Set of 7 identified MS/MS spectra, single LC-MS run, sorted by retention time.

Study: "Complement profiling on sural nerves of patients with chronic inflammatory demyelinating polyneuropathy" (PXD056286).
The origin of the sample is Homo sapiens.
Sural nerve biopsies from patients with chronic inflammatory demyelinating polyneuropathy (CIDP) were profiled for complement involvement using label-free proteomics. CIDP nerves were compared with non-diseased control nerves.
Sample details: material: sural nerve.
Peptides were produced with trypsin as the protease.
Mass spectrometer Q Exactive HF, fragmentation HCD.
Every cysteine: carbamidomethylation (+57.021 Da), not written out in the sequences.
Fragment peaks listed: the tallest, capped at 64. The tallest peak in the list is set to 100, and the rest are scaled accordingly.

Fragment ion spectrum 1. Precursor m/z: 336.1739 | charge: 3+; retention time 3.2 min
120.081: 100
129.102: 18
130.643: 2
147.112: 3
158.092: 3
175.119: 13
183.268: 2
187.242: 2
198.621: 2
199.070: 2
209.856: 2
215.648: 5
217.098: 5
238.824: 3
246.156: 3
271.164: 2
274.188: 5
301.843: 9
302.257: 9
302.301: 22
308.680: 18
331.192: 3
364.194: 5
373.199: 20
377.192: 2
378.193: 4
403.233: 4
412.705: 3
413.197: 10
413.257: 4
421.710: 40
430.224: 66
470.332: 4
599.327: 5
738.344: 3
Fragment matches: {"immonium F": 120.081, "y7^2": 430.224, "y7-NH3^2": 421.710, "y6^2": 373.199, "y5^2": 308.680, "y1": 175.119, "y2": 274.188, "y5-NH3": 599.327, "y6-H2O^2": 364.194, "y3^2": 215.648, "y3-NH3": 413.257, "y1-NH3": 158.092, "y4-H2O^2": 271.164}
ID: FNEGERVR (confidence 0.99)
Modified residues: none | Measured neutral mass: 1005.500 Da

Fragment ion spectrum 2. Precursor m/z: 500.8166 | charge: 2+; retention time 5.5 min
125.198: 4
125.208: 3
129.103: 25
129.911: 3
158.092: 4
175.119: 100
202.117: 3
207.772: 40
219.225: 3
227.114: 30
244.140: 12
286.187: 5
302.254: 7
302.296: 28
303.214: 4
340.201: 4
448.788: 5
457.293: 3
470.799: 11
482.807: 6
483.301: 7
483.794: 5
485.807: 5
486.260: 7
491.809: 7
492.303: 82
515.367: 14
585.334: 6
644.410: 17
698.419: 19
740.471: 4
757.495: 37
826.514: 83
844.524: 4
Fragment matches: {"y1": 175.119, "b7": 826.514, "parent-NH3^2": 492.303, "y6": 757.495, "b2-NH3": 227.114, "b6": 698.419, "y5": 644.410, "y4": 515.367, "b2": 244.140, "parent-H2O^2": 491.809, "b5": 585.334, "y2-NH3": 286.187, "y7-NH3^2": 448.788, "y1-NH3": 158.092, "b3-NH3": 340.201, "y6-NH3": 740.471, "y2": 303.214}
ID: SRIEVLKR (confidence 0.99)
Modified residues: none | Measured neutral mass: 999.619 Da

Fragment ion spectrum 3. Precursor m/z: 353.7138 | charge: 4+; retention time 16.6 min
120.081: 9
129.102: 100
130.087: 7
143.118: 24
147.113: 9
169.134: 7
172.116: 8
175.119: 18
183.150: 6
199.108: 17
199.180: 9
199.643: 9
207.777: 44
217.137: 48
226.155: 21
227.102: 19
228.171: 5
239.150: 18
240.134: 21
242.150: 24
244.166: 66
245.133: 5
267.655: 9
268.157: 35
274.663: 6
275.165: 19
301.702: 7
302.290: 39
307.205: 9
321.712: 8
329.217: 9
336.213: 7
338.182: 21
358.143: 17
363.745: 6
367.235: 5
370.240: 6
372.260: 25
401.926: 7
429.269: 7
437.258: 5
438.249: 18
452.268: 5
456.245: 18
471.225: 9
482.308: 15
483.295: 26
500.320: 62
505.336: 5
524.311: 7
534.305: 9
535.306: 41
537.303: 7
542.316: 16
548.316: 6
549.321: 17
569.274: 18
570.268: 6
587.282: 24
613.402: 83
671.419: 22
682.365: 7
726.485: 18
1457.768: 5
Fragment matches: {"y1-H2O": 129.102, "y5": 613.402, "y2": 244.166, "y4": 500.320, "y4-NH3": 483.295, "y3": 372.260, "y4-NH3^2": 242.150, "y2-H2O": 226.155, "internal-KTPE": 456.245, "y6": 726.485, "internal-PEM": 358.143, "y9^2": 542.316, "y4-H2O": 482.308, "y5^2": 307.205, "y1": 147.113, "b3": 329.217, "internal-PEMI": 471.225, "b5-H2O": 537.303, "y1-NH3": 130.087, "y7^2": 429.269, "y6^2": 363.745, "b2": 228.171}
ID: VKTPEMIIQKPK (confidence 0.99)
Modified residues: none | Measured neutral mass: 1410.826 Da

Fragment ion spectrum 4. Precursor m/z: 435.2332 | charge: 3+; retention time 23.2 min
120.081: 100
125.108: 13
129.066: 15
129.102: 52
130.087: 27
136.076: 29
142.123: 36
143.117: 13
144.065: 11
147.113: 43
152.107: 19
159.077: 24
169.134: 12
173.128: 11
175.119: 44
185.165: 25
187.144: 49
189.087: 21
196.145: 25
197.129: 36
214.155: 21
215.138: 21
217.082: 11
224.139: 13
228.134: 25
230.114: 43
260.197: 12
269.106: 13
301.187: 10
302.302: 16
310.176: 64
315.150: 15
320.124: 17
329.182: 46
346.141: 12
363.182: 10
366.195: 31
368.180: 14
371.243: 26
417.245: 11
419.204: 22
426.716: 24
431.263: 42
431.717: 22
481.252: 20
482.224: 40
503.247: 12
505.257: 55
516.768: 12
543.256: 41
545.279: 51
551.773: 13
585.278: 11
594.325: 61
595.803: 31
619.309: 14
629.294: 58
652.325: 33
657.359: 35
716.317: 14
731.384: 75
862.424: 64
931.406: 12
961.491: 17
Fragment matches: {"y6": 731.384, "y7": 862.424, "y5": 594.325, "y1-H2O": 129.102, "y10^2": 545.279, "a2": 187.144, "internal-TGAV": 329.182, "internal-TGA": 230.114, "y1": 147.113, "y4": 431.263, "b2-H2O": 197.129, "y6^2": 366.195, "y11^2": 595.803, "immonium Y": 136.076, "y1-NH3": 130.087, "internal-GAV": 228.134, "y7^2": 431.717, "b2": 215.138, "y8^2": 481.252, "y8": 961.491, "y2": 260.197, "y9^2": 516.768}
ID: LTGAVMHYGNLK (confidence 0.99)
Modified residues: none | Measured neutral mass: 1302.678 Da

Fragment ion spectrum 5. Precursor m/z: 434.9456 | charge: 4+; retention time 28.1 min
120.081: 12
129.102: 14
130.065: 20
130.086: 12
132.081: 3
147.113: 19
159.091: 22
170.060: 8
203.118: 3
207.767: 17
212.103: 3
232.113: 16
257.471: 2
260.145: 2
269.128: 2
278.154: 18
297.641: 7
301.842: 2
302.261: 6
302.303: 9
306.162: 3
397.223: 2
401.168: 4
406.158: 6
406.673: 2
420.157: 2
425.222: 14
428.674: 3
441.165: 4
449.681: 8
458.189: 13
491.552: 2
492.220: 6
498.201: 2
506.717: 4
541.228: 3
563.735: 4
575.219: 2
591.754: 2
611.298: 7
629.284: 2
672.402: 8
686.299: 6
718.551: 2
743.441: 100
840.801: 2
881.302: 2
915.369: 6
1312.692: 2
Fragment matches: {"immonium W": 159.091, "y1": 147.113, "y2": 278.154, "y1-H2O": 129.102, "y3": 425.222, "b8^2": 458.189, "y1-NH3": 130.086, "immonium F": 120.081, "b8-NH3^2": 449.681, "y4-NH3^2": 297.641, "y4": 611.298, "b8": 915.369, "internal-YRGD": 492.220, "b9^2": 506.717, "b10^2": 563.735, "y2-H2O": 260.145, "b9-NH3^2": 498.201}
ID: NDGHYRGDPNWFMK (confidence 0.90)
Modified residues: none | Measured neutral mass: 1735.753 Da

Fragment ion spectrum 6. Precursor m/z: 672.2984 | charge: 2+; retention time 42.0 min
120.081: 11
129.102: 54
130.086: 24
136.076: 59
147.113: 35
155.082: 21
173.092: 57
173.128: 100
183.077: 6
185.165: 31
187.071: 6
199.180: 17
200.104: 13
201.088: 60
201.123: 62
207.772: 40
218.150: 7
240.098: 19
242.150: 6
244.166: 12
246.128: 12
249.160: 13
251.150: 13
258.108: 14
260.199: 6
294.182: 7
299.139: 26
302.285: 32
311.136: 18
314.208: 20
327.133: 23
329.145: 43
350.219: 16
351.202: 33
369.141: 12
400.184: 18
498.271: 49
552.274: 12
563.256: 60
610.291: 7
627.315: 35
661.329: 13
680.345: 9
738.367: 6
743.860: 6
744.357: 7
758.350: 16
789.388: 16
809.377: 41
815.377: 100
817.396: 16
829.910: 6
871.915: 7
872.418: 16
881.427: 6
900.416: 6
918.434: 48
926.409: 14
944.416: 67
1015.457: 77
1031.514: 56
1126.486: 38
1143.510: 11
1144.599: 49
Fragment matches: {"y7": 815.377, "y9": 1015.457, "y8": 944.416, "b2": 201.088, "y10-H2O^2": 563.256, "a2": 173.092, "y1-H2O": 129.102, "y4": 498.271, "b3": 329.145, "y10-NH3": 1126.486, "y1": 147.113, "y5": 627.315, "y3": 351.202, "y1-NH3": 130.086, "internal-EQ-H2O": 240.098, "b3-H2O": 311.136, "b4": 400.184, "y6": 758.350, "internal-EQ": 258.108, "y8-H2O": 926.409, "internal-QA": 200.104, "y10": 1143.510, "immonium F": 120.081, "y2": 294.182, "y5-NH3": 610.291, "internal-EG": 187.071, "b2-H2O": 183.077}
ID: AEQAEGMEFGFK (confidence 0.99)
Modified residues: none | Measured neutral mass: 1342.582 Da

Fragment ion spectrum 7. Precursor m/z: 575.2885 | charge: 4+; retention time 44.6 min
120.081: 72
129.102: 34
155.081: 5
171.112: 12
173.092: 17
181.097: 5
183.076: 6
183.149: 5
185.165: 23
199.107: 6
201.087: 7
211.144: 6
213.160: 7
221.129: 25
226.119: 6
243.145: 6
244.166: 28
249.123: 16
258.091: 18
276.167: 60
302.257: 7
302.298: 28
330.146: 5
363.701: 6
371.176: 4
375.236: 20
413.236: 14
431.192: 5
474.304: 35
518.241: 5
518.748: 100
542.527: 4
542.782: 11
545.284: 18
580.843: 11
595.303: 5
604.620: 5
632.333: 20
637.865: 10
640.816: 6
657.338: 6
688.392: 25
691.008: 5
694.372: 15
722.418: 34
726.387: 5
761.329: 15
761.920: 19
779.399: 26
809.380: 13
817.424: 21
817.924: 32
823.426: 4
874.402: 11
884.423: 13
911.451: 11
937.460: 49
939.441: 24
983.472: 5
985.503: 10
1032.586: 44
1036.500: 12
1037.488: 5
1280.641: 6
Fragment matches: {"immonium F": 120.081, "y1-H2O": 129.102, "y16^2 iso1": 817.924, "y2": 244.166, "y16^2": 817.424, "y16^3": 545.284, "y7^2": 413.236, "y18^2": 911.451, "y12^2": 640.816, "y6^2": 363.701, "y12": 1280.641, "b3": 330.146, "y6": 726.387, "y21^4": 542.527}
ID: MPTFSTPGAKGEGPDVHMTLPK (confidence 0.90)
Modified residues: none | Measured neutral mass: 2297.125 Da
Probably mixed in: EAFTNKPNVFTVVTR, 3+, precursor 574.98. Ions: b2 201.087, y2 276.167, y3 375.236, y4 474.304, y6 722.418, y9 1032.586